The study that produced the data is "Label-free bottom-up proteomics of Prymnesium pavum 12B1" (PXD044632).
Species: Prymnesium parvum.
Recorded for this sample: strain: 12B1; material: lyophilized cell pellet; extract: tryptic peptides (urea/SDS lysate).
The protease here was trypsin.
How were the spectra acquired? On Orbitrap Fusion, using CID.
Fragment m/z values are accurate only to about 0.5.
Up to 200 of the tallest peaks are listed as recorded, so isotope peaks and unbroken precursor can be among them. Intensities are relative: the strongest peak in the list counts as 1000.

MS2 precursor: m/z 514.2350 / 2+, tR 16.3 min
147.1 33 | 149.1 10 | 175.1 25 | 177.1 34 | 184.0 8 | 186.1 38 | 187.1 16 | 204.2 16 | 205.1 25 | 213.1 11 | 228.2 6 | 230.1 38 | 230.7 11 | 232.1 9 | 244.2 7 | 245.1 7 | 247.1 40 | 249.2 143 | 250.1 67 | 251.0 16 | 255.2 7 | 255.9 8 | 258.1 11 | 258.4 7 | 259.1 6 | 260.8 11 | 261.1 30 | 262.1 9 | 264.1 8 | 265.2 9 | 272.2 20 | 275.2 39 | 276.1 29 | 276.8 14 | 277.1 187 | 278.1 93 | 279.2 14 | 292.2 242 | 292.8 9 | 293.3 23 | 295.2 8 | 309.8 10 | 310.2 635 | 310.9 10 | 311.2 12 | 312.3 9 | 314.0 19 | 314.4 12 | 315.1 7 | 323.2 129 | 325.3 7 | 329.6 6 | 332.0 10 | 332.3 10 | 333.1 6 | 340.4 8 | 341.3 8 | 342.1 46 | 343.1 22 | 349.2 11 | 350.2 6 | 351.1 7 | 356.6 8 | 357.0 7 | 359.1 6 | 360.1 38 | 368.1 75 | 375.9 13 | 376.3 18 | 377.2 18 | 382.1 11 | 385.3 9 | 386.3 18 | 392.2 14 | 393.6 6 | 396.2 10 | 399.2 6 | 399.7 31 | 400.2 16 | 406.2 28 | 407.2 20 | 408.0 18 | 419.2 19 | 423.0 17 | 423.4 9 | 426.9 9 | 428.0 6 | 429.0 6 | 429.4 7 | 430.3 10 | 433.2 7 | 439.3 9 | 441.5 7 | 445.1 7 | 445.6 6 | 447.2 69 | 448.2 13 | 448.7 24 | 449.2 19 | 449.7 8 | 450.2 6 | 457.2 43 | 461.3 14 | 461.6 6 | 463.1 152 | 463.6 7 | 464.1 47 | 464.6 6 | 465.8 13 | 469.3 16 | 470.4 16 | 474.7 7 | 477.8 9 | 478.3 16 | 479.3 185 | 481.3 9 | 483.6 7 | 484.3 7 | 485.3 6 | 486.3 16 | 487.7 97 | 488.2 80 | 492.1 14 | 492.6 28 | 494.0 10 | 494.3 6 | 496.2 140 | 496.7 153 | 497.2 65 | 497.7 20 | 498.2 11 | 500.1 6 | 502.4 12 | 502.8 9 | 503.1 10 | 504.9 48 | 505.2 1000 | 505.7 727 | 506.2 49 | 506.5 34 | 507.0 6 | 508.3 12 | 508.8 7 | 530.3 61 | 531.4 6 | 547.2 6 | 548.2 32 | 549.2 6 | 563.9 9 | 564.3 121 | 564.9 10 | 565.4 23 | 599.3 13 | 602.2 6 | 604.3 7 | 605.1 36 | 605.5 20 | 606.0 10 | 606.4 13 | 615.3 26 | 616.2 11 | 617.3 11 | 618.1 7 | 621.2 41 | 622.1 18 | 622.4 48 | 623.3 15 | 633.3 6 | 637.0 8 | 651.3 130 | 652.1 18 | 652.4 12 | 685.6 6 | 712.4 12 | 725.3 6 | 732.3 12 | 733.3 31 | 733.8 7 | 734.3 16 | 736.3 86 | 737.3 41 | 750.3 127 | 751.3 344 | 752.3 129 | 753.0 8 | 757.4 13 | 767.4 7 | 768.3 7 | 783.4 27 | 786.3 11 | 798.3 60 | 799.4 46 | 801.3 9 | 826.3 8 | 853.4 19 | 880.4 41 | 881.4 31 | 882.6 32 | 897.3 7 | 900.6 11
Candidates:
#1 QTFSTSDGGK | 99%
Modifications: none
Molecular formula: C42H66N12O18
Matched intensity: 24%
Cleavages seen: 6 of 9
Measured neutral mass: 1026.455 Da
Annotated peaks:
147.1  y1+
186.1  y2-H2O+
230.1  b2+
261.1  y3+
360.1  b3-NH3+
447.2  b4-NH3+
448.2  b4-NH3+ isotope
463.1  y5+
505.2  precursor-H2O++
548.2  b5-NH3+
549.2  b5-NH3+ isotope
564.3  y6+
651.3  y7+
652.1  y7+ isotope
750.3  b7-NH3+
798.3  y8+